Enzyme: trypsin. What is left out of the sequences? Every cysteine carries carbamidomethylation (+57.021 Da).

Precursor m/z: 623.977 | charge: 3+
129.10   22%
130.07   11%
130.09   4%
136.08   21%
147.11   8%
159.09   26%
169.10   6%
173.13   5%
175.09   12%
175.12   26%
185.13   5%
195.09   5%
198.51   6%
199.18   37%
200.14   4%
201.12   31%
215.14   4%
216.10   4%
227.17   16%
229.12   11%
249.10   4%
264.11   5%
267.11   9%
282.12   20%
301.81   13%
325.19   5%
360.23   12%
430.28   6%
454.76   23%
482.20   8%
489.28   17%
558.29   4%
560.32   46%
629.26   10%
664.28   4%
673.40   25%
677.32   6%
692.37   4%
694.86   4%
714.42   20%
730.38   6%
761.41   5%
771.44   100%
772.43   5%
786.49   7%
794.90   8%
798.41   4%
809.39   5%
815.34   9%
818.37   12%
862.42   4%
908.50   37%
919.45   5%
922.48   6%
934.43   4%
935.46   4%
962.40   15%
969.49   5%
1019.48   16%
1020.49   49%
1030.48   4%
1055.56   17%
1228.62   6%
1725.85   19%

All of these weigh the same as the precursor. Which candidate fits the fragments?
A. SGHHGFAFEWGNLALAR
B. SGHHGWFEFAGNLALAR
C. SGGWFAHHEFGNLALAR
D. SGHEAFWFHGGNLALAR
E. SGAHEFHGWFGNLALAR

Select D (SGHEAFWFHGGNLALAR). Matched b and y ions stand at 7 for A, 7 for B, 5 for C, 17 for D and 9 for E.

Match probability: 0.99
Annotated peaks:
159.09: W immonium
175.12: y1
185.13: internal LA
195.09: internal GH
264.11: b3-H2O
282.12: b3
430.28: y4
454.76: y9(2+)
482.20: b5
629.26: b6
664.28: b12(2+)
694.86: y12(2+)
714.42: y7
730.38: y13(2+)
771.44: y8
794.90: y14(2+)
815.34: b7
908.50: y9
935.46: p(2+)
962.40: b8
1055.56: y10
1725.85: y15